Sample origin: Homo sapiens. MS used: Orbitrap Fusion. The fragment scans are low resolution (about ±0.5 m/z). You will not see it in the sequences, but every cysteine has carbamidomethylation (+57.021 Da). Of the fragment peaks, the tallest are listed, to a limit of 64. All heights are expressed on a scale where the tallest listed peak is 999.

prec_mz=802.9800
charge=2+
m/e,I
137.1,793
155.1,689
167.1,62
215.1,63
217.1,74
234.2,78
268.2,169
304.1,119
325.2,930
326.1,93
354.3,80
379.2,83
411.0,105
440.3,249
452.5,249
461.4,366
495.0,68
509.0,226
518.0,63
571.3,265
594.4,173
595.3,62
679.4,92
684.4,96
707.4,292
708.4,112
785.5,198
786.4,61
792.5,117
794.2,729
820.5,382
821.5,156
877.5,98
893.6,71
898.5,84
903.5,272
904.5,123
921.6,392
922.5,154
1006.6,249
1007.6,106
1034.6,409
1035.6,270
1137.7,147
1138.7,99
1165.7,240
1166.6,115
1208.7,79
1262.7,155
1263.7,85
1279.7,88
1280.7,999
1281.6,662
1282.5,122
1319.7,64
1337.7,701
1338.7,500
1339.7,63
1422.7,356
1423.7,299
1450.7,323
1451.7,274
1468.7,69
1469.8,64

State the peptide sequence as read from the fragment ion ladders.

For precursor m/z 802.9800 and charge 2+: neutral mass 1603.945 Da.

y ions, from the C-terminus, starting at water plus a proton (19.018):
y? 155.1: +136.1 = residues left unassigned
y? 268.2: +113.1 = L/I
y? 325.2: +57.0 = G
y? 440.3: +115.1 = D
y? 571.3: +131.0 = M
y? 684.4: +113.1 = L/I
y? 785.5: +101.1 = T
y? 898.5: +113.0 = L/I
Spacing between the final y ion and MH+: 706.5 = residues left unassigned

b ions read from the N-terminal end; the starting point is a proton (1.007):
b? 379.2: +378.2 = residues left unassigned
b? 594.4: +215.2 = a gap (could be K/Q + S, or N + T, in either order)
b? 707.4: +113.0 = L/I
b? 820.5: +113.1 = L/I
b? 921.6: +101.1 = T
b? 1034.6: +113.0 = L/I
b? 1165.7: +131.1 = M
b? 1280.7: +115.0 = D
b? 1337.7: +57.0 = G
b? 1450.7: +113.0 = L/I
Gap from the last b ion to MH+ - H2O: 136.2 = residues left unassigned

That gives <gap 378.2><gap 215.2>LLTLMDGL<gap 136.1>; these steps do not settle the rest. Each L may be isoleucine.

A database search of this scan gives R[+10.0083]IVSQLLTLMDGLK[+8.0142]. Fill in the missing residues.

The gap of 378.2 is R[+10.0083]IV, calculated 378.262.
The gap of 215.2 is SQ, calculated 215.091.
The gap of 136.1 is K[+8.0142], calculated 136.109.
Peptide mass: 1603.945 Da (calculated).

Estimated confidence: high
Fragment matches: y_1-18 137.1, y_1 155.1, y_2 268.2, y_3 325.2, b_3 379.2, b_7^2 411.0, y_4 440.3, b_8^2 461.4, b_9^2 518.0, y_5 571.3, b_5 594.4, b_5 iso1 595.3, a_6 679.4, y_6 684.4, b_6 707.4, b_6 iso1 708.4, y_7 785.5, y_7 iso1 786.4, a_7 792.5, parent-18^2 794.2, b_7 820.5, b_7 iso1 821.5, a_8 893.6, y_8 898.5, b_8-18 903.5, b_8 921.6, b_8 iso1 922.5, a_9 1006.6, b_9 1034.6, b_9 iso1 1035.6, a_10 1137.7, b_10 1165.7, b_10 iso1 1166.6, y_11-18 1208.7, b_11-18 1262.7, b_11 1280.7, b_11 iso1 1281.6, b_12-18 1319.7, b_12 1337.7, b_12 iso1 1338.7, b_13 1450.7, b_13 iso1 1451.7